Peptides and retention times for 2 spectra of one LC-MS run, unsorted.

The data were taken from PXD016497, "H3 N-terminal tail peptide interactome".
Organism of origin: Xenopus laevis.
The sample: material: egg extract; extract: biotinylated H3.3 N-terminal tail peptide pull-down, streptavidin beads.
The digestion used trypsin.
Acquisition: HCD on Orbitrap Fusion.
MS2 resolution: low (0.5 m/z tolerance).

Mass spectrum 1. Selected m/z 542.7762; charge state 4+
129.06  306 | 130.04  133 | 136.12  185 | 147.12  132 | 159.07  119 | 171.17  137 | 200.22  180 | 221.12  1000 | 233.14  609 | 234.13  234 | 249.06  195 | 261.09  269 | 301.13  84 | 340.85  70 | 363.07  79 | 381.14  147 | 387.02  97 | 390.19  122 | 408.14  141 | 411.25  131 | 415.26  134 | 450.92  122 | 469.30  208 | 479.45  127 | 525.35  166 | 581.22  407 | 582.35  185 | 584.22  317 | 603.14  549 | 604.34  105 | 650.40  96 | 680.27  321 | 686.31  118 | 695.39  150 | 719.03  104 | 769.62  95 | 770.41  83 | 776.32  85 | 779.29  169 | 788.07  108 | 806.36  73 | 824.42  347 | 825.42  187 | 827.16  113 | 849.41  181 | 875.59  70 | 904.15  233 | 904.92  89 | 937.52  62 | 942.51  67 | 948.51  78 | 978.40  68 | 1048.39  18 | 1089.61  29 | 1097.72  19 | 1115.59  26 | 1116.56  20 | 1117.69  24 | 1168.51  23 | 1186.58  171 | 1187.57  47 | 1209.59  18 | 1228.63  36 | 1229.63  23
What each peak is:
- 147.12: y1 +K
- 363.07: y3 +ES
- 776.32: y7
- 978.40: y9 +AM
- 1115.59: y10 +H
- 1228.63: y11 +I
- 650.40: y12^2 +A
- 719.03: y13^2 +H
- 769.62: y14^2 +T
- 827.16: y15^2 +D
- 875.59: y16^2 +P
- 584.22: y16^3
- 904.15: y17^2 +G
- 249.06: b2 +TF
- 129.06: y1-H2O
- 221.12: a2
- 603.14: y17^3 or b17^3
- 1116.56: y10 isotope
- 1229.63: y11 isotope
Top hit: TFIGPDTHAIHAMGDKIESK [0.99]
Eluted at 46.0 min

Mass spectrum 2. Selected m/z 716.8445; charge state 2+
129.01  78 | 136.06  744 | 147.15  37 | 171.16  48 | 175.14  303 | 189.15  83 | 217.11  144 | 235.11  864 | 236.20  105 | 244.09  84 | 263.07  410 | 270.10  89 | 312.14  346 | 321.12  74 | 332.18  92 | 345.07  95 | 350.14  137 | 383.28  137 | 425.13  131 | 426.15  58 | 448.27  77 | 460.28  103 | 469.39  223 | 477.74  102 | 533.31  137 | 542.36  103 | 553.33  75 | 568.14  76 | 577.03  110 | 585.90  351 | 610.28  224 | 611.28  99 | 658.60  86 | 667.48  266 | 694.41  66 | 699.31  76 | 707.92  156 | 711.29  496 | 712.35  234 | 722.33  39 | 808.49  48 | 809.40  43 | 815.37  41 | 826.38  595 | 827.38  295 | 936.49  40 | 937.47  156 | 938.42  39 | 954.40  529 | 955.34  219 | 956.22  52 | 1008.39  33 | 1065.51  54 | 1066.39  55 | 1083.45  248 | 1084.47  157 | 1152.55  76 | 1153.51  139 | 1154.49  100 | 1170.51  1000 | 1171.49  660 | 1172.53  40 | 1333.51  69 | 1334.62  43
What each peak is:
- 175.14: y1 +R
- 312.14: y2 +H
- 425.13: y3 +I
- 553.33: y4 +Q
- 610.28: y5 +G
- 711.29: y6 +T
- 826.38: y7 +D
- 954.40: y8 +Q
- 477.74: y8^2
- 1083.45: y9 +E
- 542.36: y9^2
- 1170.51: y10 +S
- 585.90: y10^2
- 1333.51: y11 +Y
- 667.48: y11^2
- 263.07: b2 +VY
- 350.14: b3 +S
- 722.33: b6 +EQD
- 1008.39: b9 +TGQ
- 694.41: y6-NH3
- 808.49: y7-H2O
- 936.49: y8-H2O
- 937.47: y8-NH3
- 1065.51: y9-H2O
- 1066.39: y9-NH3
- 533.31: y9-H2O^2
- 1152.55: y10-H2O
- 1153.51: y10-NH3
- 332.18: b3-H2O
- 235.11: a2
- 707.92: precursor-H2O^2
- 136.06: immonium Y
- 611.28: y5 isotope
- 712.35: y6 isotope
- 827.38: y7 isotope
- 938.42: y8-NH3 isotope
- 955.34: y8 isotope
- 1084.47: y9 isotope
- 1154.49: y10-NH3 isotope
- 1171.49: y10 isotope
- 1334.62: y11 isotope
Top hit: VYSEQDTGQIHR [0.99]
Eluted at 20.6 min